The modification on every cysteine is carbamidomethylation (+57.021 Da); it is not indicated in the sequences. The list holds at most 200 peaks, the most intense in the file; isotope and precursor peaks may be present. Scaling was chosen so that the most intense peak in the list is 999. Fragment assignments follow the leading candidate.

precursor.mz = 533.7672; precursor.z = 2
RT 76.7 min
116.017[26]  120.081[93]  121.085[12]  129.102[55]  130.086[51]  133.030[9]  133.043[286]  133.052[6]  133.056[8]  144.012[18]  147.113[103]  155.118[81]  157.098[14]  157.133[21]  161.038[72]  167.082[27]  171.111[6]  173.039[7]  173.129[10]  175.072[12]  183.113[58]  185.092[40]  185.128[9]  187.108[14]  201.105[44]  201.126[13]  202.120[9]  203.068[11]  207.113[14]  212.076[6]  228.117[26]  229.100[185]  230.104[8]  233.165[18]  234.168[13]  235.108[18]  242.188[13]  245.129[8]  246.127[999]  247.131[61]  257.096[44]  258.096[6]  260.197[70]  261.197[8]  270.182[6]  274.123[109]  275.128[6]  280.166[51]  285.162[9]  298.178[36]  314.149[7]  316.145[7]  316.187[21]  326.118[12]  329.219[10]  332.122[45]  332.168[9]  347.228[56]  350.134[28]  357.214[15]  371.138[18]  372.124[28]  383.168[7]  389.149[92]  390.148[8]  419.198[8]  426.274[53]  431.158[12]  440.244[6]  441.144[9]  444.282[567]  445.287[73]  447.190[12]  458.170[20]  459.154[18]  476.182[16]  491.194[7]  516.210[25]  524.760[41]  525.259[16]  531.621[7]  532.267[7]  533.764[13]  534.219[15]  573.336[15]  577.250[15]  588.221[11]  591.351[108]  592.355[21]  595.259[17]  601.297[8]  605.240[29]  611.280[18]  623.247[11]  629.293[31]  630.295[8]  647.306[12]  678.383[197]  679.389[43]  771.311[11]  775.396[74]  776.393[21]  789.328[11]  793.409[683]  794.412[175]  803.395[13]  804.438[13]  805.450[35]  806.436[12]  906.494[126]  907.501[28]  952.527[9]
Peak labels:
  246.127 a2
  793.409 y7
  444.282 y4
  133.043 a1
  678.383 y6
  794.412 y7 M+1
  906.494 y8
  274.123 b2
  591.351 y5
  147.113 y1
  120.081 F immonium
  389.149 b3
  775.396 y7-H2O
  445.287 y4 M+1
  260.197 y2
  247.131 a2 M+1
  347.228 y3
  129.102 y1-H2O
  426.274 y4-H2O
  130.086 y1-NH3
  280.166 int. PSL-H2O
  332.122 int. DSF-H2O
  679.389 y6 M+1
  524.760 p-H2O++
  185.092 int. PS
  298.178 int. PSL
  605.240 b5-H2O
  350.134 int. DSF
  907.501 y8 M+1
  167.082 int. PS-H2O
  592.355 y5 M+1
  776.393 y7-H2O M+1
  458.170 b4-H2O
  235.108 int. SF
  371.138 b3-H2O
  595.259 a5
  525.259 p-H2O++ M+1
  476.182 b4
  573.336 y5-H2O
  157.098 int. PS-CO
  207.113 int. SF-CO
  242.188 y2-H2O
  533.764 p++
  447.190 int. DSFP
  121.085 F immonium M+1
  175.072 int. DS-CO
  623.247 b5
  789.328 b7-H2O
  203.068 int. DS
  329.219 y3-H2O
  390.148 b3 M+1
  245.129 int. FP
  275.128 b2 M+1
Putative IDs:
  CLDSFPSLK (99%)
Elemental formula: C47H75N11O15S
Theoretical neutral mass: 1065.5165 Da
Mass error: +3.2 ppm
Matched intensity: 80%
Cleavages seen: 8 of 8
Measured neutral mass: 1065.520 Da
Cleavage: one end was not made by the enzyme
Order taken from the database: none

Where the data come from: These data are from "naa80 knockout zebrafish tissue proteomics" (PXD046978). The sample was taken from Danio rerio. Tissue lysis in NP-40 buffer, reduction/alkylation, protein aggregation capture on magnetic beads, trypsin/LysC digestion, C18 desalting; nanoLC 50 cm C18, 195 min gradient, Orbitrap Exploris 480 DDA Top15 HCD. Recorded for this sample: material: gut; genotype: wild type. Protease for the digest: trypsin. The instrument was Orbitrap Exploris 480, and the fragmentation method was HCD.